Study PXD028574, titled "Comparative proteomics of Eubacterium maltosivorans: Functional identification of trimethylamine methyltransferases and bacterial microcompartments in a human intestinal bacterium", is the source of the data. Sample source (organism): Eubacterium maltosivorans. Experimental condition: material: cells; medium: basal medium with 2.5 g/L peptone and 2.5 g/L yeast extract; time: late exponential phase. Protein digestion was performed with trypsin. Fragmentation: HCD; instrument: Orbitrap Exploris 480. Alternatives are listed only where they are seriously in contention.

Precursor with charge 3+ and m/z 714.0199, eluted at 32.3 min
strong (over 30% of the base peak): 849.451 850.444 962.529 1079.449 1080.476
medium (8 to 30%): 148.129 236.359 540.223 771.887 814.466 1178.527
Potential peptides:
* TMTREEMAEVLSTNGMLVK 60%
* none of these 40%
Neutral mass: 2139.038 Da
Annotated peaks: b9^2+ at 540.223, y8 at 849.451, y9 at 962.529, b9 at 1079.449, b10 at 1178.527